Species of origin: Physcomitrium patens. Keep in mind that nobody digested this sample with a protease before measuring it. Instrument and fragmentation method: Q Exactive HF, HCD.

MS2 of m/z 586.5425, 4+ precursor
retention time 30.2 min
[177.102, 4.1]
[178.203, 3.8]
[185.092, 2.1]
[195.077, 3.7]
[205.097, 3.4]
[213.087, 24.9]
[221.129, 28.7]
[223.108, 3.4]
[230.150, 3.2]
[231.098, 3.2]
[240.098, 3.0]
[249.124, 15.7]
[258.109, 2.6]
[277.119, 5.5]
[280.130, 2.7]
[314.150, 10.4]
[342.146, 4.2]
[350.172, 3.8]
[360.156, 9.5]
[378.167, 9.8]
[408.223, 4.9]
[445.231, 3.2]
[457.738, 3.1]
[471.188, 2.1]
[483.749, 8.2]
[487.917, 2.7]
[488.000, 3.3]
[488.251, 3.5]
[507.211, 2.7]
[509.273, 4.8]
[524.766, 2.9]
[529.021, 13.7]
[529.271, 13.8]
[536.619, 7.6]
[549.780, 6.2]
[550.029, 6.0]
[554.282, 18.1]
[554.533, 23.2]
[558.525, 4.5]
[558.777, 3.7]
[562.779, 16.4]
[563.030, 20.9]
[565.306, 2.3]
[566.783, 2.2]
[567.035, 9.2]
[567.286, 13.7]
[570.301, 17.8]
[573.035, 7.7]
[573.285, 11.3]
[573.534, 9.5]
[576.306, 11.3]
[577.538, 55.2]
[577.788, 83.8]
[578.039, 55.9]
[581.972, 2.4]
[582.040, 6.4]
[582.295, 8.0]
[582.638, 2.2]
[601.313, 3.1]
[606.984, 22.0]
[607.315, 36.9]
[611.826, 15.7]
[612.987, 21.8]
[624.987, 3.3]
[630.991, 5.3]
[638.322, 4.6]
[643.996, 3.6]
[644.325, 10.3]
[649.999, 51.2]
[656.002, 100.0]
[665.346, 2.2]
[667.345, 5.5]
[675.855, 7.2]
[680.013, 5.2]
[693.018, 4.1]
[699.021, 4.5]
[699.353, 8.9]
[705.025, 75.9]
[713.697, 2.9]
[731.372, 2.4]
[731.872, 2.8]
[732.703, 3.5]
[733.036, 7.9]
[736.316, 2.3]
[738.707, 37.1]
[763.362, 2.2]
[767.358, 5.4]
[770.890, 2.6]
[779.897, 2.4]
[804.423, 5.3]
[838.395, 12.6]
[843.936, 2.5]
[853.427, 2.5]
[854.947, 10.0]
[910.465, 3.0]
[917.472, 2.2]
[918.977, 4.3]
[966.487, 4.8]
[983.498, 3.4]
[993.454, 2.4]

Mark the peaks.
y2+ +FG = 223.108, y3+ +G = 280.130, y4+ +K = 408.223, y5+ +T = 509.273, y7+ +EE = 767.358, y8+ +A = 838.395, y9+ +K = 966.487, y9++ = 483.749, y11++ +GK = 576.306, y12++ +A = 611.826, y13++ +Q = 675.855, y15++ +KE = 804.423, y15+++ = 536.619, y16++ +T = 854.947, y16+++ = 570.301, y17++ +Q = 918.977, y17+++ = 612.987, y18++ +E = 983.498, y18+++ = 656.002, y19+++ +F = 705.025, y19++++ = 529.021, y20+++ +T = 738.707, y20++++ = 554.282, b2+ +[Acetyl]-ST = 231.098, b3+ +F = 378.167, b4+ +E = 507.211, b6+ +QT = 736.316, b8+ +KE = 993.454, b15++ = 853.427, y2-H2O+ = 205.097, y13-NH3++ = 667.345, y14-H2O++ = 731.372, y17-NH3++ = 910.465, b2-H2O+ = 213.087, b3-H2O+ = 360.156, b14-H2O++ = 779.897, a3+ = 350.172, precursor-H2O++++ = 582.040, int(TF-CO) = 221.129, int(TK) = 230.150, int(EQ-H2O) = 240.098, int(TF) = 249.124, int(EQ) = 258.109, int(FE) = 277.119, y19++++ 13C = 529.271, y20++++ 13C = 554.533, precursor-H2O++++ 13C = 582.295, y14-H2O++ 13C = 731.872

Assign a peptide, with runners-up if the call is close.
[Acetyl]-STFEQTKEQAGKKAEETKGFG
Probability correct: 99%